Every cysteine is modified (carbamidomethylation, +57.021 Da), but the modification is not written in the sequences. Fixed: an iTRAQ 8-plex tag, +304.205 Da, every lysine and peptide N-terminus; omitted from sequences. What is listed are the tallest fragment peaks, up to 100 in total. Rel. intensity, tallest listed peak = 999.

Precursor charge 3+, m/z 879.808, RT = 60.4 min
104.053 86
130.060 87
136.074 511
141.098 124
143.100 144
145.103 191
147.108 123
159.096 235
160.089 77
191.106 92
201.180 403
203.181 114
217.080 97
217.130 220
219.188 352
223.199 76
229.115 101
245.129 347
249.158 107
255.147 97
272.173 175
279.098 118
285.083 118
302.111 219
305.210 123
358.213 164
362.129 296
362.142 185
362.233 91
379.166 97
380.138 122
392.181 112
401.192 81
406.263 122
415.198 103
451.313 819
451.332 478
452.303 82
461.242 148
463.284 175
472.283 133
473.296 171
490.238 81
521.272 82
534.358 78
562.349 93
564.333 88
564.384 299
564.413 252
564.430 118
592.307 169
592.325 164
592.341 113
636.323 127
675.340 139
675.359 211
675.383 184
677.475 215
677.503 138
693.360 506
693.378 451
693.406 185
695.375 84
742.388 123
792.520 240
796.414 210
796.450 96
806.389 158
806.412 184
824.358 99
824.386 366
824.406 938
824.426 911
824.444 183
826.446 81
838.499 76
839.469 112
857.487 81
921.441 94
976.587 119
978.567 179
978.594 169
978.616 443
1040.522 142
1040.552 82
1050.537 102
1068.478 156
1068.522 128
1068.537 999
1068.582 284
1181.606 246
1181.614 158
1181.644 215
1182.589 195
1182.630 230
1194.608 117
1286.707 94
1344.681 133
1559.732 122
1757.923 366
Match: TGETMPFIYDTVWDLIK (99%)
Formula: C109[13C]14H189N25[15N]2O34S; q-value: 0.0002; Measured neutral mass: 2636.402 Da; Order not shown by the fragments: P6-F7, D10-V12
Peak annotations: 1068.537 b7, 824.406 b5, 451.313 y1, 136.074 immonium Y, 693.378 b4, 564.413 y2, 792.520 y4, 677.475 y3, 675.359 b4-H2O, 796.414 a5, 806.412 b5-H2O, 463.284 b2, 978.594 y5, 358.213 internal-PFI, 592.325 b3, 1181.614 b8, 1344.681 b9, 406.263 b1, 392.181 internal-IYD, 415.198 internal-WDL, 1050.537 b7-H2O, 564.333 a3, 104.053 immonium M

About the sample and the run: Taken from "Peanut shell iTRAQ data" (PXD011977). Sample source (organism): Arachis hypogaea. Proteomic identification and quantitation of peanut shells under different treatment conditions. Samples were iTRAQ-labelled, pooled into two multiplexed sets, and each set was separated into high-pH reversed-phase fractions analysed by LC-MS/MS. The sample: run type: fraction series; material: shell; extract: high-pH reversed-phase peptide fraction; itraq channels: mixed treatment conditions. enzyme=trypsin. Note that the instrument was TripleTOF 5600.